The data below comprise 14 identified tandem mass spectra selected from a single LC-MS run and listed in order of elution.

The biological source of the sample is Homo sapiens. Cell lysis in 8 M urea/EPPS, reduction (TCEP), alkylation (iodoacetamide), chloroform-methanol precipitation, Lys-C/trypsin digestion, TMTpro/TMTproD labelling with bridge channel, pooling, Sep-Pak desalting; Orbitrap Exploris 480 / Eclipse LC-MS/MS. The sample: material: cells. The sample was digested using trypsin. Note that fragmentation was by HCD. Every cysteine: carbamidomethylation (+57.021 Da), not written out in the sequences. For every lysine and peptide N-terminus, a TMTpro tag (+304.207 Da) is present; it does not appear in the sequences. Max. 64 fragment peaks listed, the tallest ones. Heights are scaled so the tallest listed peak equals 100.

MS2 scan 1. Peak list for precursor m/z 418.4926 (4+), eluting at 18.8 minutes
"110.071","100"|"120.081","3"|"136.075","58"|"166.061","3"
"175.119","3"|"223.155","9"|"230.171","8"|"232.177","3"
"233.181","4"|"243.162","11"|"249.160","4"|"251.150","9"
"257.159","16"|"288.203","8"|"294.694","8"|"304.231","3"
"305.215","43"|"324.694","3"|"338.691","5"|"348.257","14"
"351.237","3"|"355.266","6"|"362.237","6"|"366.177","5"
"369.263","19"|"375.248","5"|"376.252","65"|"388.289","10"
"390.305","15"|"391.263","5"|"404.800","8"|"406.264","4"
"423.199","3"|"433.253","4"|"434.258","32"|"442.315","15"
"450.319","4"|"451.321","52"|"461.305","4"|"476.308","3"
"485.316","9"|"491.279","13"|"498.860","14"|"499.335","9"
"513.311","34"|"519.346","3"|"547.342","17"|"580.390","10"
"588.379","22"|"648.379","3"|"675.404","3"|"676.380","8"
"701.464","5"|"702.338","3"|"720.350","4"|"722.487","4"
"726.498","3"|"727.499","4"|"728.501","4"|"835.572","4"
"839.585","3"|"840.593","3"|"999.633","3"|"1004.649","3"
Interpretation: ADGGDIHIHK
Confidence: 99%
Formula: C61[13C]14H121N17[15N]4O21
Intensity explained: 44%
Residues whose order the peaks leave open: G3-D5, I6-H7
Identified fragments:
- 110.071: imm H
- 294.694: y2(2+)
- 305.215: tag ion
- 348.257: a1
- 351.237: y3(2+)
- 366.177: int. DIH
- 376.252: b1
- 423.199: int. GDIH
- 451.321: y1
- 476.308: y5(2+)
- 491.279: b2
- 588.379: y2
- 701.464: y3
- 702.338: b5-H2O
- 720.350: b5

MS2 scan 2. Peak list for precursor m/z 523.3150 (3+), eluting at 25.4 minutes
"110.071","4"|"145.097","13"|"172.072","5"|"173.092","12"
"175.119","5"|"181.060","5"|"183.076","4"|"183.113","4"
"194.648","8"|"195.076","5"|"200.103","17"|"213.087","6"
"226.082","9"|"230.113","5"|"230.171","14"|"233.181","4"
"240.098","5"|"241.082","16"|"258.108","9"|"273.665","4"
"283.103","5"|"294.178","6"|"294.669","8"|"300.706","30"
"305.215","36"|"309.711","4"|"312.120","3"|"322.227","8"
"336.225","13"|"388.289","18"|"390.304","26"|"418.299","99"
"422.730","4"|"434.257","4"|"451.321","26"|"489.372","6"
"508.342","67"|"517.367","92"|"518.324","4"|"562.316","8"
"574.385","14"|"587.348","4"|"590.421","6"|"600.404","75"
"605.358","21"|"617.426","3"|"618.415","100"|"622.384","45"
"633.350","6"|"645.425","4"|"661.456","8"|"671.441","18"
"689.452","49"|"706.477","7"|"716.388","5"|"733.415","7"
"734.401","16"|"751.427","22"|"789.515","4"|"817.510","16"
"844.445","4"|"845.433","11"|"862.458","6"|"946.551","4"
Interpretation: IVTAQENGK
Confidence: 99%
Formula: C56[13C]14H120N14[15N]4O21
Intensity explained: 76%
Residues whose order the peaks leave open: none
Identified fragments:
- 145.097: int. TA-CO
- 172.072: int. NG
- 173.092: int. TA
- 200.103: int. AQ
- 230.113: int. QE-CO
- 240.098: int. QE-H2O
- 258.108: int. QE
- 305.215: tag ion
- 390.304: a1
- 418.299: b1
- 451.321: y1
- 489.372: a2
- 508.342: y2
- 517.367: b2
- 590.421: a3
- 600.404: b3-H2O
- 605.358: y3-NH3
- 618.415: b3
- 622.384: y3
- 661.456: a4
- 671.441: b4-H2O
- 689.452: b4
- 733.415: y4-H2O
- 734.401: y4-NH3
- 751.427: y4
- 789.515: a5
- 817.510: b5
- 862.458: y5-NH3
- 946.551: b6

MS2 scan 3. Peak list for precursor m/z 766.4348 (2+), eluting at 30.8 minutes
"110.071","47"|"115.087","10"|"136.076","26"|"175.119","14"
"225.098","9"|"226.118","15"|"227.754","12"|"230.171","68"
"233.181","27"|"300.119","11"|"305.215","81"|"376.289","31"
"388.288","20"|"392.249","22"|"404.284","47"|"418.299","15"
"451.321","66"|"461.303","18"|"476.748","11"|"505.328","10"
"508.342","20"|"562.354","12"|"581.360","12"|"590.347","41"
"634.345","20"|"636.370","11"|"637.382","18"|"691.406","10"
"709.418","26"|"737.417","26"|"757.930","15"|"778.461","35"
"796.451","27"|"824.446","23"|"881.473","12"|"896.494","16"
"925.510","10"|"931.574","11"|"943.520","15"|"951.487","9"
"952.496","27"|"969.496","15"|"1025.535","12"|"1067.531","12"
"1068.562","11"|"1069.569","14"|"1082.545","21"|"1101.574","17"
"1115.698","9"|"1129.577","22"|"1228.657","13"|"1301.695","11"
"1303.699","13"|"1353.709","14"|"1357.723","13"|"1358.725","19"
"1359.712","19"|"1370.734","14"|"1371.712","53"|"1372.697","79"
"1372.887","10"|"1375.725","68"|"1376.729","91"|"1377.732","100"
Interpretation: SIMTSAEGK
Confidence: 90%
Formula: C53[13C]14H116N12[15N]4O21S
Intensity explained: 23%
Residues whose order the peaks leave open: none
Identified fragments:
- 305.215: tag ion
- 392.249: b1
- 451.321: y1
- 505.328: b2
- 508.342: y2
- 636.370: b3
- 637.382: y3
- 691.406: y4-NH3
- 709.418: a4
- 737.417: b4
- 757.930: precursor-NH3(2+)
- 796.451: a5
- 824.446: b5
- 896.494: y6

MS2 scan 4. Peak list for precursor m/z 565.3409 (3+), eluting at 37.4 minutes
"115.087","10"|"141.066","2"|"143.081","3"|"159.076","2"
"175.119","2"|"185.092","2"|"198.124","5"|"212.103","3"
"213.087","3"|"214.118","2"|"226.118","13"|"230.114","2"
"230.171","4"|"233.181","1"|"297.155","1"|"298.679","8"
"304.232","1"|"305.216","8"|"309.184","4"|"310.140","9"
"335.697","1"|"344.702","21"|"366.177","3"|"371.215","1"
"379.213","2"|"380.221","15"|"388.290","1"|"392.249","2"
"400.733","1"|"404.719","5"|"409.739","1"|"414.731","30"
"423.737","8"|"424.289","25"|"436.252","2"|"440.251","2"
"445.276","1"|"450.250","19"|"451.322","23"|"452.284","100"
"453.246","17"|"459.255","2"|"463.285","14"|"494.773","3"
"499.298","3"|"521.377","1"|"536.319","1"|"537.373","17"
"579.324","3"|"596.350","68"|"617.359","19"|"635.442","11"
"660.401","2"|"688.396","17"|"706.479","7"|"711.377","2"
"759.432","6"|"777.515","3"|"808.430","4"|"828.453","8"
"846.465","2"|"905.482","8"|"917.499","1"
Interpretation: SAPGAASAAAALK
Confidence: 99%
Formula: C62[13C]14H130N16[15N]4O22
Intensity explained: 26%
Residues whose order the peaks leave open: P3-G4, A11-L12
Identified fragments:
- 212.103: int. AAS-H2O
- 214.118: int. AAA
- 226.118: int. APG
- 230.114: int. AAS
- 297.155: int. APGA
- 305.216: tag ion
- 392.249: b1
- 445.276: b2-H2O
- 451.322: y1
- 463.285: b2
- 617.359: b4
- 635.442: y3
- 660.401: a5
- 688.396: b5
- 706.479: y4
- 759.432: b6
- 777.515: y5
- 828.453: b7-H2O
- 846.465: b7
- 917.499: b8

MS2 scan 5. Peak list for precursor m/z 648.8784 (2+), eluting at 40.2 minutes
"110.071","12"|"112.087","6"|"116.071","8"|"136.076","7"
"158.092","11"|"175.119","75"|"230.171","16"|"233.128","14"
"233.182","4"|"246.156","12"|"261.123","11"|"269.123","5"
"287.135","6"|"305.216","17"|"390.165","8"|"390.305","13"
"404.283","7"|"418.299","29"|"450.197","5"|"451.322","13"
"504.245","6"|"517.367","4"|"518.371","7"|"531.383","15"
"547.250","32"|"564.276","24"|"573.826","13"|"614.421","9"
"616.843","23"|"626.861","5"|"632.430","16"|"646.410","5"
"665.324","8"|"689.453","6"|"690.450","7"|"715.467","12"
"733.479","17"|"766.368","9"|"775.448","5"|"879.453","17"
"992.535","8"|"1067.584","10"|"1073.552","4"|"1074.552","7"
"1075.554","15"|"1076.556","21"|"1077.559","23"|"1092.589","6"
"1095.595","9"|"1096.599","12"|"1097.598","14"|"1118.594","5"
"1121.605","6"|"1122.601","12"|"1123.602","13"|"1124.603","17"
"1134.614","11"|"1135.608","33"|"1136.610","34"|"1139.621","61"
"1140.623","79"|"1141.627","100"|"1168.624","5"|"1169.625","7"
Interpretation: LLTTPYER
Confidence: 98%
Formula: C53[13C]7H98N12[15N]2O17
Intensity explained: 33%
Residues whose order the peaks leave open: P5-E7
Identified fragments:
- 112.087: imm R-NH3
- 136.076: imm Y
- 158.092: y1-NH3
- 175.119: y1
- 287.135: y2-NH3
- 305.216: tag ion
- 390.165: int. PYE
- 390.305: a1
- 418.299: b1
- 450.197: y3-NH3
- 531.383: b2
- 547.250: y4-NH3
- 564.276: y4
- 614.421: b3-H2O
- 632.430: b3
- 665.324: y5
- 715.467: b4-H2O
- 733.479: b4
- 766.368: y6
- 879.453: y7

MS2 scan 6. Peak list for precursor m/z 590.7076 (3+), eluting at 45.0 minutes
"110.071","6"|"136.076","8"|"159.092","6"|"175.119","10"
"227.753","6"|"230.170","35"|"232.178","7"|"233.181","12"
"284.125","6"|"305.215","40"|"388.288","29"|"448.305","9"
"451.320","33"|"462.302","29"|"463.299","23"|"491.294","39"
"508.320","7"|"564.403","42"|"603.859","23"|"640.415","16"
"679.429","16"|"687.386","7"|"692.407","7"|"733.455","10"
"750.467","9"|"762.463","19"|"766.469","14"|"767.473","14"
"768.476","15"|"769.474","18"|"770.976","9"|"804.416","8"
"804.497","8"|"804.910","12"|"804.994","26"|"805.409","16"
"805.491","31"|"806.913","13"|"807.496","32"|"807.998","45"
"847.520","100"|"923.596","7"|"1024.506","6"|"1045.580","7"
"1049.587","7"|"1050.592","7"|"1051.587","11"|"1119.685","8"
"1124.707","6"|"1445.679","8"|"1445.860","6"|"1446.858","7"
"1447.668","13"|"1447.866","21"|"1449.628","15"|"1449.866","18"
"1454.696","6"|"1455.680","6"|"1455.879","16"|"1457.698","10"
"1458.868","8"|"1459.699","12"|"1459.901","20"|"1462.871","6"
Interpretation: WKPADLK
Confidence: 99%
Formula: C65[13C]21H139N13[15N]6O19
Intensity explained: 37%
Residues whose order the peaks leave open: none
Identified fragments:
- 159.092: imm W
- 284.125: int. PAD
- 305.215: tag ion
- 451.320: y1
- 462.302: b2(2+)
- 463.299: a1
- 491.294: b1
- 564.403: y2
- 603.859: b5(2+)
- 640.415: y6(2+)
- 679.429: y3
- 750.467: y4
- 847.520: y5
- 923.596: b2

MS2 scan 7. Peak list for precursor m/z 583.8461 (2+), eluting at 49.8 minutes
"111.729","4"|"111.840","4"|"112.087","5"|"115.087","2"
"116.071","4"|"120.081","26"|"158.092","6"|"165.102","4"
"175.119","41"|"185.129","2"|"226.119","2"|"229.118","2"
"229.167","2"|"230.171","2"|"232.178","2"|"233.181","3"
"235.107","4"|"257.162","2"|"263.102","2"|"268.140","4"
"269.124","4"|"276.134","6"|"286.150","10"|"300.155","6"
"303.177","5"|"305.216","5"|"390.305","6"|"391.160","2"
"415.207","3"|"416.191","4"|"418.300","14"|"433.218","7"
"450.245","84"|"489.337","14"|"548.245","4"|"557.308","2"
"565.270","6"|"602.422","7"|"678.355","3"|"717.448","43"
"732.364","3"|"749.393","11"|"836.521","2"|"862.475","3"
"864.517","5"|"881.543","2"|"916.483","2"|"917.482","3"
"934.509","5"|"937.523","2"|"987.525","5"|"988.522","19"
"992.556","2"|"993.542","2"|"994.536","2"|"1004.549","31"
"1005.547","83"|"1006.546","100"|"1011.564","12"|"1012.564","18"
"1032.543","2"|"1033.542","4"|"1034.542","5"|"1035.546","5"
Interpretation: IALDFQR
Confidence: 99%
Formula: C47[13C]7H88N12[15N]2O14
Intensity explained: 48%
Residues whose order the peaks leave open: none
Identified fragments:
- 112.087: imm R-NH3
- 120.081: imm F
- 158.092: y1-NH3
- 175.119: y1
- 185.129: int. AL
- 229.118: int. LD
- 235.107: int. DF-CO
- 263.102: int. DF
- 276.134: int. FQ
- 286.150: y2-NH3
- 300.155: int. ALD
- 303.177: y2
- 305.216: tag ion
- 390.305: a1
- 391.160: int. DFQ
- 418.300: b1
- 433.218: y3-NH3
- 450.245: y3
- 489.337: b2
- 548.245: y4-NH3
- 565.270: y4
- 602.422: b3
- 678.355: y5
- 717.448: b4
- 732.364: y6-NH3
- 749.393: y6
- 836.521: a5
- 864.517: b5
- 992.556: b6

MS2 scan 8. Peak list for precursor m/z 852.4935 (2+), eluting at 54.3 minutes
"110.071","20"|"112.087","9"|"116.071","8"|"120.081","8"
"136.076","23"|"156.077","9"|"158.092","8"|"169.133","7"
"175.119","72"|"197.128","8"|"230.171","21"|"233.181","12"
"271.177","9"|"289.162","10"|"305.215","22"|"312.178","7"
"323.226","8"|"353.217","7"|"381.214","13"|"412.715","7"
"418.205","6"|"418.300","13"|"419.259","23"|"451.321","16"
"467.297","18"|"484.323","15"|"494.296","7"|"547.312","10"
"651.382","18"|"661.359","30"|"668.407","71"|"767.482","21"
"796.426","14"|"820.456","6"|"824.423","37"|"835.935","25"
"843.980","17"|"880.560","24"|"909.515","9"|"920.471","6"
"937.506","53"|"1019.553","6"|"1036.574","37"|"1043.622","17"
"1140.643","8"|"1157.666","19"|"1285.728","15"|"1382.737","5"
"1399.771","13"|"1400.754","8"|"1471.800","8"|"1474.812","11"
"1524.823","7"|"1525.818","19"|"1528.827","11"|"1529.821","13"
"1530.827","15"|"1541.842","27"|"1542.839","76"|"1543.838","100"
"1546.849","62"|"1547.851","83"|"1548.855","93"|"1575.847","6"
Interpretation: NQNYLVPSPVLR
Confidence: 99%
Formula: C71[13C]7H127N19[15N]2O21
Intensity explained: 47%
Residues whose order the peaks leave open: P7-S8, P9-L11
Identified fragments:
- 112.087: imm R-NH3
- 136.076: imm Y
- 158.092: y1-NH3
- 169.133: int. VP-CO
- 175.119: y1
- 197.128: int. VP
- 271.177: y2-NH3
- 305.215: tag ion
- 381.214: int. VPSP
- 419.259: b1
- 467.297: y4-NH3
- 484.323: y4
- 494.296: int. PSPVL
- 547.312: b2
- 651.382: y6-NH3
- 661.359: b3
- 668.407: y6
- 767.482: y7
- 796.426: a4
- 824.423: b4
- 843.980: precursor-NH3(2+)
- 880.560: y8
- 909.515: a5
- 920.471: b5-NH3
- 937.506: b5
- 1019.553: b6-NH3
- 1036.574: b6
- 1043.622: y9
- 1140.643: y10-NH3
- 1157.666: y10
- 1285.728: y11

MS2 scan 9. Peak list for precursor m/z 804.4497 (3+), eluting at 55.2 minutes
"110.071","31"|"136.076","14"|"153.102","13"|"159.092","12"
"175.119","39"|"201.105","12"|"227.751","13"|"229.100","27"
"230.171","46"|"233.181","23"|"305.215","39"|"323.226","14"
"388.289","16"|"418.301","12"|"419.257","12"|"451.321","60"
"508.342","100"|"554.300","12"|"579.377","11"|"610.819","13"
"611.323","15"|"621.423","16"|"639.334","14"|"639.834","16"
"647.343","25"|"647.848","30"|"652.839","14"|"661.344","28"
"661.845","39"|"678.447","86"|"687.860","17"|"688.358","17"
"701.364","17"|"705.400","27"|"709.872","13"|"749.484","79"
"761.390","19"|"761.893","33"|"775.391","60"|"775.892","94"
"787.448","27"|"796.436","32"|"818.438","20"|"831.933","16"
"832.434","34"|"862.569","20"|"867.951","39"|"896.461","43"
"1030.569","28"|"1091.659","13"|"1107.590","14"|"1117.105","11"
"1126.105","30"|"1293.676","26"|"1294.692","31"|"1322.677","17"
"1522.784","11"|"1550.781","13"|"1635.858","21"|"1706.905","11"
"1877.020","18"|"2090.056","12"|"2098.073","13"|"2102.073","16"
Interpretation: NFRPGTENTPMIAGLGK
Confidence: 99%
Formula: C94[13C]14H177N25[15N]4O30S
Intensity explained: 43%
Residues whose order the peaks leave open: F2-N8
Identified fragments:
- 305.215: tag ion
- 419.257: b1
- 451.321: y1
- 508.342: y2
- 610.819: b8(2+)
- 611.323: b8(2+) isotope
- 621.423: y3
- 661.344: b9(2+)
- 661.845: b9(2+) isotope
- 678.447: y4
- 701.364: b10-NH3(2+)
- 705.400: b3-NH3
- 709.872: b10(2+)
- 749.484: y5
- 775.391: b11(2+)
- 775.892: b11(2+) isotope
- 831.933: b12(2+)
- 862.569: y6

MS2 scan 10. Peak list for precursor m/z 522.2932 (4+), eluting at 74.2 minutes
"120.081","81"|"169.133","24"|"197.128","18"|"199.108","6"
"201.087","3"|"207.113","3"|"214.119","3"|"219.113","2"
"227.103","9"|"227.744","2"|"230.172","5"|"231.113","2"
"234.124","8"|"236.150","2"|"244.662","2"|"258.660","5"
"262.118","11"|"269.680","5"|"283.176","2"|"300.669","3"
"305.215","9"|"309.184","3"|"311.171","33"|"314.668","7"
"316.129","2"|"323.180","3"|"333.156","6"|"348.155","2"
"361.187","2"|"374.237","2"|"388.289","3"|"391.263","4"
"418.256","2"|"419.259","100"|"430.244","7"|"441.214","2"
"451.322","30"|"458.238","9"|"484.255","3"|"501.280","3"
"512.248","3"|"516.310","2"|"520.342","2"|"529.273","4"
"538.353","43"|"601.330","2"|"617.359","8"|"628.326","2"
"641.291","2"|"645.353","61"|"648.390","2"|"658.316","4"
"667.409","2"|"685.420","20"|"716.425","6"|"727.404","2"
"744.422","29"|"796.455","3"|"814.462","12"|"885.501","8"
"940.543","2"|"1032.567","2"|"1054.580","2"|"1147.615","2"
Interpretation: NPEVPVNFAEFSK
Confidence: 99%
Formula: C84[13C]14H150N18[15N]4O27
Intensity explained: 88%
Residues whose order the peaks leave open: P5-V6
Identified fragments:
- 120.081: imm F
- 169.133: int. VP-CO
- 197.128: int. VP
- 199.108: int. PE-CO
- 201.087: int. AE
- 214.119: int. VN
- 219.113: int. FA
- 227.103: int. PE
- 234.124: int. NF-CO
- 262.118: int. NF
- 269.680: y2(2+)
- 305.215: tag ion
- 311.171: int. PVN
- 333.156: int. NFA
- 348.155: int. FAE
- 361.187: int. VNF
- 391.263: a1
- 419.259: b1
- 451.322: y1
- 458.238: int. PVNF
- 516.310: b2
- 520.342: y2-H2O
- 538.353: y2
- 617.359: a3
- 628.326: b3-NH3
- 645.353: b3
- 658.316: int. PVNFAE
- 667.409: y3-H2O
- 685.420: y3
- 716.425: a4
- 744.422: b4
- 796.455: y4-H2O
- 814.462: y4
- 885.501: y5
- 940.543: b6
- 1032.567: y6
- 1054.580: b7

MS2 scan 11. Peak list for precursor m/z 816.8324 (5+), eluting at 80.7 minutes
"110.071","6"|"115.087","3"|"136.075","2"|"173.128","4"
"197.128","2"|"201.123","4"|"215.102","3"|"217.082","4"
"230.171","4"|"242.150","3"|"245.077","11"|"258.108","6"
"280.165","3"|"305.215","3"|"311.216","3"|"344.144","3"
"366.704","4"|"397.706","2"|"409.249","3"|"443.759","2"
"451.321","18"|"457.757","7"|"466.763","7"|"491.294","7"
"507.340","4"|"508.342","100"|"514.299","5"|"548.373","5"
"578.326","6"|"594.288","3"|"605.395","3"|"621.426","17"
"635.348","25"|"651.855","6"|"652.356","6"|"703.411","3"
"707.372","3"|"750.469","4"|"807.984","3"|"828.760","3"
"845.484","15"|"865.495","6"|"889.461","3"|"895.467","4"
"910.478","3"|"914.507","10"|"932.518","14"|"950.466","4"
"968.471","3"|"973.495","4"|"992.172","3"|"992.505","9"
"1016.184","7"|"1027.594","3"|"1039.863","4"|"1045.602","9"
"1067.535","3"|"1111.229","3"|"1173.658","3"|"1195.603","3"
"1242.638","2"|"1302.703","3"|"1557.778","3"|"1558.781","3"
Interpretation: WSGPLSLQEVDEQPQHPLHVTYAGAAVDELGK
Confidence: 90%
Formula: C171[13C]14H285N43[15N]4O56
Intensity explained: 68%
Residues whose order the peaks leave open: P4-L5, V10-G24
Identified fragments:
- 110.071: imm H
- 136.075: imm Y
- 173.128: int. LS-CO
- 201.123: int. LS
- 215.102: int. VD
- 217.082: int. DE-CO
- 242.150: int. LQ
- 245.077: int. DE
- 258.108: int. QE
- 305.215: tag ion
- 311.216: y3(2+)
- 344.144: int. EVD
- 451.321: y1
- 491.294: b1
- 508.342: y2
- 578.326: b2
- 621.426: y3
- 635.348: b3
- 750.469: y4
- 845.484: b5
- 865.495: y5
- 914.507: b6-H2O
- 932.518: b6
- 992.172: b24(3+)
- 1027.594: b7-H2O
- 1045.602: b7
- 1173.658: b8
- 1302.703: b9
- 1558.781: b26(2+)

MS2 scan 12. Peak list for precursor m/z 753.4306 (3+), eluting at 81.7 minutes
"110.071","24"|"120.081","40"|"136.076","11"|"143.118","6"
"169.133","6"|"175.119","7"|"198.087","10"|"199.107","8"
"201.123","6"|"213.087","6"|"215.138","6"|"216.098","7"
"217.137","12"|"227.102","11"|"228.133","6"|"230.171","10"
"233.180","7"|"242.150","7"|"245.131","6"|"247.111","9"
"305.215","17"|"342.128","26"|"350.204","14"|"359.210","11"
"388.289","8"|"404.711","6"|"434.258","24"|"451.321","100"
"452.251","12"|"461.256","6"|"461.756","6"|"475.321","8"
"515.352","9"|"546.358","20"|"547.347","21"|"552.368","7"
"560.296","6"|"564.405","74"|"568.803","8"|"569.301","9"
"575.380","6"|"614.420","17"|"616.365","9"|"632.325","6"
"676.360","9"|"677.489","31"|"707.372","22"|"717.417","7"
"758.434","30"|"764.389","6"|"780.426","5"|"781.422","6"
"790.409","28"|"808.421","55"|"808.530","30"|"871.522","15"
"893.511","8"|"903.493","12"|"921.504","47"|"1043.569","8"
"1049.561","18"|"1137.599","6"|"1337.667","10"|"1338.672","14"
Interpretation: EICTIQSSGGIMLLK
Confidence: 99%
Formula: C86[13C]14H174N20[15N]4O29S2
Intensity explained: 58%
Residues whose order the peaks leave open: S7-G10
Identified fragments:
- 198.087: int. QS-H2O
- 215.138: int. TI
- 216.098: int. QS
- 217.137: int. IM-CO
- 228.133: int. GGI
- 242.150: int. IQ
- 245.131: int. IM
- 305.215: tag ion
- 434.258: b1
- 451.321: y1
- 547.347: b2
- 564.405: y2
- 677.489: y3
- 707.372: b3
- 717.417: y11-NH3(2+)
- 780.426: a4
- 790.409: b4-H2O
- 808.421: b4
- 808.530: y4
- 893.511: a5
- 903.493: b5-H2O
- 921.504: b5
- 1049.561: b6
- 1337.667: b10
- 1338.672: b10 isotope

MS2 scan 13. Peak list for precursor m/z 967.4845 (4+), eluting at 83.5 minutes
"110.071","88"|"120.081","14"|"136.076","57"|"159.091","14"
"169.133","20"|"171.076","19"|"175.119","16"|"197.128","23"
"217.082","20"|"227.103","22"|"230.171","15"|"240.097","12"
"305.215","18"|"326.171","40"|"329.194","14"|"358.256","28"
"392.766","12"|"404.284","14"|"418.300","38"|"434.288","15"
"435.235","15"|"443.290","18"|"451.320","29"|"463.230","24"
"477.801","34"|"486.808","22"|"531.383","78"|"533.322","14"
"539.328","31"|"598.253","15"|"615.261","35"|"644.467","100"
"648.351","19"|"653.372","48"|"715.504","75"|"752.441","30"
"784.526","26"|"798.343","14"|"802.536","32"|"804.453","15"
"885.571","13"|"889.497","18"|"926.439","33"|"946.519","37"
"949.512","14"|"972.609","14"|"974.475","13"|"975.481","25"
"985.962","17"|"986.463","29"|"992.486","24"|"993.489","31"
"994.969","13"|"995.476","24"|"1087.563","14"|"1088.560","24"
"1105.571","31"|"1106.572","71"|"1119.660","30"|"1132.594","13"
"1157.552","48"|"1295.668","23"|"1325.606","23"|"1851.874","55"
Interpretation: LLLASTSEVYGDPEVHPQSEDYWGHVNPIGPR
Confidence: 99%
Formula: C168[13C]7H261N43[15N]2O54
Intensity explained: 63%
Residues whose order the peaks leave open: T6-E8, V9-D12, P13-V15, P17-D21, P28-I29, G30-P31
Identified fragments:
- 110.071: imm H
- 136.076: imm Y
- 159.091: imm W
- 175.119: y1
- 217.082: int. SE
- 227.103: int. PE
- 305.215: tag ion
- 326.171: int. PEV
- 329.194: y3
- 418.300: b1
- 463.230: int. PEVH
- 531.383: b2
- 539.328: y5
- 644.467: b3
- 653.372: y6
- 715.504: b4
- 752.441: y7
- 784.526: b5-H2O
- 802.536: b5
- 885.571: b6-H2O
- 889.497: y8
- 926.439: y16(2+)
- 946.519: y9
- 972.609: b7-H2O
- 985.962: y17-H2O(2+)
- 986.463: y17-NH3(2+)
- 994.969: y17(2+)
- 995.476: y17(2+) isotope
- 1119.660: b8
- 1132.594: y10
- 1157.552: y20(2+)
- 1295.668: y11
- 1851.874: y16

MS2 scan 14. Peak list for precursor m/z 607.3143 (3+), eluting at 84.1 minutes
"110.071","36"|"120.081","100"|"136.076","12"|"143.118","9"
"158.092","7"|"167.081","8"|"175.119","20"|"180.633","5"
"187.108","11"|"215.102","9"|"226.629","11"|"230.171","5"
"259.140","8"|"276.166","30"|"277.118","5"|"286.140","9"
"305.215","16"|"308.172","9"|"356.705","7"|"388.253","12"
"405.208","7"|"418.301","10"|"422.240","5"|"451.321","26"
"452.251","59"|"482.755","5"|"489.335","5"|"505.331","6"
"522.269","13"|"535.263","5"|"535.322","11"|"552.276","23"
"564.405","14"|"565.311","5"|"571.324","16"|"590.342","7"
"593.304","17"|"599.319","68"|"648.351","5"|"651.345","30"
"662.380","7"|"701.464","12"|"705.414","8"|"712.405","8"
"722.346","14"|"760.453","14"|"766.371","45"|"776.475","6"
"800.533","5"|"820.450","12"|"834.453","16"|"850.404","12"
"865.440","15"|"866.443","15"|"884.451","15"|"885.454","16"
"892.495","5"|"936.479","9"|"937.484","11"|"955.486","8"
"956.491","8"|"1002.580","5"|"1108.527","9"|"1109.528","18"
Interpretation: M(+15.99)FLGDAVDVFETR
Confidence: 99%
Formula: C75[13C]7H127N17[15N]2O25S
Intensity explained: 62%
Residues whose order the peaks leave open: G4-D5
Identified fragments:
- 120.081: imm F
- 158.092: y1-NH3
- 175.119: y1
- 187.108: int. VD-CO
- 215.102: int. VD
- 259.140: y2-NH3
- 276.166: y2
- 277.118: int. FE
- 286.140: int. LGD
- 305.215: tag ion
- 405.208: y3
- 452.251: b1
- 535.322: b2-CH4SO
- 552.276: y4
- 571.324: a2
- 599.319: b2
- 651.345: y5
- 712.405: b3
- 766.371: y6
- 820.450: b5-CH4SO
- 865.440: y7
- 866.443: b5-H2O
- 884.451: b5
- 885.454: b5 isotope
- 936.479: y8
- 937.484: b6-H2O
- 955.486: b6
- 956.491: b6 isotope
- 1108.527: y10